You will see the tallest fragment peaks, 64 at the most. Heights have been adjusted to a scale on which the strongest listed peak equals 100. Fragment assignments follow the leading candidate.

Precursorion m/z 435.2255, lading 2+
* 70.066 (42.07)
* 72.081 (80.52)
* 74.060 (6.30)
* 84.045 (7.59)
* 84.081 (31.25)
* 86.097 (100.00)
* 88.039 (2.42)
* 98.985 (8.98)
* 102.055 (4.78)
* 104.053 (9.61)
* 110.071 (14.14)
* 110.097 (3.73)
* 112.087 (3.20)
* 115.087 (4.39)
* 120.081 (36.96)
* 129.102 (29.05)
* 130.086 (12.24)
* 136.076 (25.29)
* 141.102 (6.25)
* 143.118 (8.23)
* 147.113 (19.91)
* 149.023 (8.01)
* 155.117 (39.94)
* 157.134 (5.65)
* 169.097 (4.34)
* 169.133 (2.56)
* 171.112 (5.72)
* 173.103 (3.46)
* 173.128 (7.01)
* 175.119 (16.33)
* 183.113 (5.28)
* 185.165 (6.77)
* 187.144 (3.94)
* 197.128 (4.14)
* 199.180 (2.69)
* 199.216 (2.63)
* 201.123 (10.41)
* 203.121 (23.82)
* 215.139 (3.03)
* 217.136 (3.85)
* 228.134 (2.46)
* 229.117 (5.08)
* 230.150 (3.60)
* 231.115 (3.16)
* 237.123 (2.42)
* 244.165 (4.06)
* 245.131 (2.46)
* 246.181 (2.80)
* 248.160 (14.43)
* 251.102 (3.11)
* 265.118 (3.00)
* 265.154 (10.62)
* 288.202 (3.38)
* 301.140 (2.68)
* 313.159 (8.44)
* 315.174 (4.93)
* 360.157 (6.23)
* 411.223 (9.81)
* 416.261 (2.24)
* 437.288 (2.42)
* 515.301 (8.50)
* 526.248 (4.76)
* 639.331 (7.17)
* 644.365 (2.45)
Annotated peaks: 147.113 [y_1+] | 248.160 [y_2+] | 411.223 [y_3+] | 526.248 [y_4+] | 639.331 [y_5+] | 231.115 [b_2+] | 129.102 [y_1-H2O+] | 130.086 [y_1-NH3+] | 230.150 [y_2-H2O+] | 203.121 [a_2+] | 201.123 [internal LD-CO] | 217.136 [internal ML-CO] | 229.117 [internal LD] | 237.123 [internal YT-CO] | 245.131 [internal ML] | 265.118 [internal YT] | 360.157 [internal MLD] | 72.081 [imm. V] | 74.060 [imm. T] | 84.081 [imm. K-NH3] | 86.097 [imm. L/I] | 88.039 [imm. D] | 104.053 [imm. M] | 136.076 [imm. Y]
Top hit: VMLDYTK (98%)
Mods: none | Molecular formula: C39H64N8O12S | Error: +0.0 ppm | Share of listed intensity explained: 57% | Cleavages seen: 5 of 6 | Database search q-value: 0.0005 | Neutral mass: 868.436 Da

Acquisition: Source organism: Schistosoma mansoni. enzyme=trypsin.